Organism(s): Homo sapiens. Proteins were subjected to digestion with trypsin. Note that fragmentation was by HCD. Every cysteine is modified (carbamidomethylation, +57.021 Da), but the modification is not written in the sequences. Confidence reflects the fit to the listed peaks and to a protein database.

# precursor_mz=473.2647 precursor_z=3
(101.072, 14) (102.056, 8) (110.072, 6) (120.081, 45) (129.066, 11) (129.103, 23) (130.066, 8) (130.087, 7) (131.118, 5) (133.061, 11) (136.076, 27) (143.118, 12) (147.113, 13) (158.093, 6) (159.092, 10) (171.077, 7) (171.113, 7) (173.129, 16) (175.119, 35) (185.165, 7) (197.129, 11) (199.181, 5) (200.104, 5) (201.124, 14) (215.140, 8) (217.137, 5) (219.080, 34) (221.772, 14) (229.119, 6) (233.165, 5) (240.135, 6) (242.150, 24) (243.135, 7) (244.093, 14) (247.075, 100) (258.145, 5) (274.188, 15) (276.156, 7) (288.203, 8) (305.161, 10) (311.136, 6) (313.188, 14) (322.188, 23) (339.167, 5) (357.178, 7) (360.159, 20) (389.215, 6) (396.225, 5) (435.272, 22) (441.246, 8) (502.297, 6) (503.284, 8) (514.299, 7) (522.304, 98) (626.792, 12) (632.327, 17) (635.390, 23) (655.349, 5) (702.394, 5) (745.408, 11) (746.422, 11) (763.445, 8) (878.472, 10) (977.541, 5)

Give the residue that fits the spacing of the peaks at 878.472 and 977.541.
The observed gap, 99.069, agrees with the residue mass of valine (V), 99.068.

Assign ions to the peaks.
522.30 y(4) | 120.08 Imm-F | 175.12 y(1) | 242.15 b(3) | 322.19 y(2) | 635.39 y(5) | 435.27 y(3) | 313.19 internal-ALQ | 101.07 a(2) | 129.07 b(2) | 746.42 y(6)-NH3 | 305.16 y(2)-NH3 | 878.47 y(7) | 763.45 y(6) | 441.25 b(5) | 357.18 internal-DQL | 158.09 y(1)-NH3 | 977.54 y(8)

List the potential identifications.
GALQAVDQLSLFR (confidence 99%)

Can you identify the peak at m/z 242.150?
The signal at m/z 242.150 is annotated b(3): the first 3 residues (GAL), charge 1+.

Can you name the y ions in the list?
y1, y2, y3, y4, y5, y6, y7 and y8.

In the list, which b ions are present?
b2, b3 and b5.